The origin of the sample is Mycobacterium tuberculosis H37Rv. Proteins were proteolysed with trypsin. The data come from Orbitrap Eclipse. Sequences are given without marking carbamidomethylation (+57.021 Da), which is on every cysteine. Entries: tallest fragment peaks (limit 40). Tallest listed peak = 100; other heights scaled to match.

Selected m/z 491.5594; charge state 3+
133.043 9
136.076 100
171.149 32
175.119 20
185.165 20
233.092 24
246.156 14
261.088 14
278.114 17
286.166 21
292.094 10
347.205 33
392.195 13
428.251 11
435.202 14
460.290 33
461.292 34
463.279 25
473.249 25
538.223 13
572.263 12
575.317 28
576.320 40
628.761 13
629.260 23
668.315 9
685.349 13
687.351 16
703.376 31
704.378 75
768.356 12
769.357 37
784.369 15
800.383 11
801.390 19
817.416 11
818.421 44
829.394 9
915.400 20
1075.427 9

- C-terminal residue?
  K = lysine.

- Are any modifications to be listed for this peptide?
  Yes. To report: deamidation on N6.

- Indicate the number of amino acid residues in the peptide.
  Residue count: 13.

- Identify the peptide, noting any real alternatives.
  VVQACN(deam)DLHCAGK, 0.99

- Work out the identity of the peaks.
  imm C(cam) = 133.043, a2 = 171.149, y4 = 435.202, y9++ = 538.223, y5 = 572.263, y11-H2O++ = 628.761, y11-NH3++ = 629.260, y6-NH3 = 668.315, y6 = 685.349, y7 = 800.383, y8 = 915.400, y9 = 1075.427

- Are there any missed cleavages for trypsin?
  No missed cleavages.

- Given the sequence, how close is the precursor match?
  Expected m/z 491.5589; deviation +1.1 ppm.